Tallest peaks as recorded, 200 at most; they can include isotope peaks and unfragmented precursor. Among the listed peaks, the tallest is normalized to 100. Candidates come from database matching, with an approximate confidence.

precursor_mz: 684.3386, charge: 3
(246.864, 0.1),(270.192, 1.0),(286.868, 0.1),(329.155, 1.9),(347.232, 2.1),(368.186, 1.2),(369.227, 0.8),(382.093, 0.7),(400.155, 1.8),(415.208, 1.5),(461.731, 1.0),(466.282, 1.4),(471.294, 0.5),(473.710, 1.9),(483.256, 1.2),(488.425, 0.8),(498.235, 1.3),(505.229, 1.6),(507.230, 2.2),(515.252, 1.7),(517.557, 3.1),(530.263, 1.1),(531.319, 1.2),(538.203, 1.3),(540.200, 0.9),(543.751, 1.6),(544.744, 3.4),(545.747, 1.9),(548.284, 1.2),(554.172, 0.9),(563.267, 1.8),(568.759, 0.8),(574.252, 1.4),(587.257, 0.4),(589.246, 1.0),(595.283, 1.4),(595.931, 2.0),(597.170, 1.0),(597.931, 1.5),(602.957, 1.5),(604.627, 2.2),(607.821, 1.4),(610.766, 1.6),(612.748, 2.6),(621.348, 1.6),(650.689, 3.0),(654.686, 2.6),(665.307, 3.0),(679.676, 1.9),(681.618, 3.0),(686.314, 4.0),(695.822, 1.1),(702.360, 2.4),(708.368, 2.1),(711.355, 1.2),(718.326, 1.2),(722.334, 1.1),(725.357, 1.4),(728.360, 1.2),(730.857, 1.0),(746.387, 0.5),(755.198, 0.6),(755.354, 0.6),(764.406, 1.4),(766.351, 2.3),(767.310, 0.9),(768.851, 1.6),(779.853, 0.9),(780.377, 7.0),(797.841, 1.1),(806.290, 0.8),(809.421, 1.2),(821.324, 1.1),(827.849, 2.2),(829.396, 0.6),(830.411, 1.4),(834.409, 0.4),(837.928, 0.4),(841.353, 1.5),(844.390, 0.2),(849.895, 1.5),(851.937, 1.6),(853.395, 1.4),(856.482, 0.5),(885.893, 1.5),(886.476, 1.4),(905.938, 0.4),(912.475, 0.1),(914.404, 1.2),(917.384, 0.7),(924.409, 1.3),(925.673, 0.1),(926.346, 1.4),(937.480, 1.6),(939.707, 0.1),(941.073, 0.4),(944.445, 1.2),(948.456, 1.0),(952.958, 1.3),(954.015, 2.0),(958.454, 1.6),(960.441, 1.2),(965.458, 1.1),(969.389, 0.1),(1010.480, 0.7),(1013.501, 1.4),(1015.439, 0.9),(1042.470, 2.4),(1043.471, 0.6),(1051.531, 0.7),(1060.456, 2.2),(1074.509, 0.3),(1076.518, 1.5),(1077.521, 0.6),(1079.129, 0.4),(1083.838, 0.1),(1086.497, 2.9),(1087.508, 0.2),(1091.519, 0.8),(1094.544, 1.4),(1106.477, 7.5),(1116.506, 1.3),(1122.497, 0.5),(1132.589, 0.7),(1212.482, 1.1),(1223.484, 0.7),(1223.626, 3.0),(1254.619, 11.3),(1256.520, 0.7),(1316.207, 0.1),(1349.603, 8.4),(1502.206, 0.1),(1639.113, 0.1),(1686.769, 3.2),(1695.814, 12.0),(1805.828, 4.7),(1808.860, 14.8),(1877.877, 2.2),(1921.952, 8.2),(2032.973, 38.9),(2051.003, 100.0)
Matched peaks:
y3 +TVK 347.23
y7 829.40
y7++ 415.21
y9 +EQ 1086.50
y9++ 543.75
y14 1695.81
y15 +L 1808.86
y16 +I 1921.95
b6 708.37
b8++ +EK 483.26
b9 +E 1094.54
b12++ +QHT 730.86
b15 +EDT 1805.83
b16++ +V 952.96
b9-H2O 1076.52
b12-NH3++ 722.33
b14-H2O 1686.77
b14-NH3++ 844.39
b16-NH3++ 944.45
p 2051.00
b9-H2O iso1 1077.52
y9 iso1 1087.51
Assignment: EILHNTEKEQHTEDTVK - 99%
Modified residues: none
Matched intensity: 43%
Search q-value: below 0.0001
From protein: Leucine-rich repeat flightless-interacting protein 1 (LRRFIP1, Q32MZ4)
Position in protein: 316-332
Order not fixed by the main ion series: H4-T6, E7-K8, H11-T12, E13-D14

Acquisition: This one is from Homo sapiens. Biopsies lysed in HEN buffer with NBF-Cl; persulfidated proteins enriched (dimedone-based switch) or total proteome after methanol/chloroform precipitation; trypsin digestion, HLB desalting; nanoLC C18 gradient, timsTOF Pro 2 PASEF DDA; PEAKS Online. Sample conditions: material: esophageal biopsy. Proteins were digested with trypsin. Note that the instrument was timsTOF Pro 2.